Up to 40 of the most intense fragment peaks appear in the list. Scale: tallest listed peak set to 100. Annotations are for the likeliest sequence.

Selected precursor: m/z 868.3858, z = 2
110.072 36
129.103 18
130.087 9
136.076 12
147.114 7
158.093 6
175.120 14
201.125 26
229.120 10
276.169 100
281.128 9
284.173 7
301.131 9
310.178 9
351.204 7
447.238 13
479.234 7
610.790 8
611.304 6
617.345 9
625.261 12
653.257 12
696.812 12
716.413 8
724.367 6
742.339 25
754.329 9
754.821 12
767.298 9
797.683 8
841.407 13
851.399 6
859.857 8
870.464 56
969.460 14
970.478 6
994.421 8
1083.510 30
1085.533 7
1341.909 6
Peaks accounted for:
- y1, 175.120
- y2, 276.169
- y6, 742.339
- y7, 841.407
- y8, 969.460
- y9, 1083.510
- y10^2, 610.790
- y12^2, 696.812
- y13^2, 754.329
- b2, 229.120
- b6, 653.257
- b7, 767.298
- b9, 994.421
- y1-NH3, 158.093
- a2, 201.125
- a6, 625.261
- H immonium, 110.072
- Y immonium, 136.076
ID: DIDDGHNQVSYTDTR [very strong]
Molecular formula: C70H106N22O30
Precursor mass error: +7.2 ppm
Explained intensity: 60%
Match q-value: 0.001
Organism: Candida albicans
Precursor neutral mass: 1734.757 Da
Residues the ladder does not order: D1-I2, D4-G5, S10-D13

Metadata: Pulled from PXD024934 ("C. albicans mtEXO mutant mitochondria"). Taxon: Candida albicans. The sample: material: isolated mitochondria; extract: FASP trypsin digest. For digestion, trypsin was used. Fragmentation: HCD; instrument: LTQ Orbitrap Elite.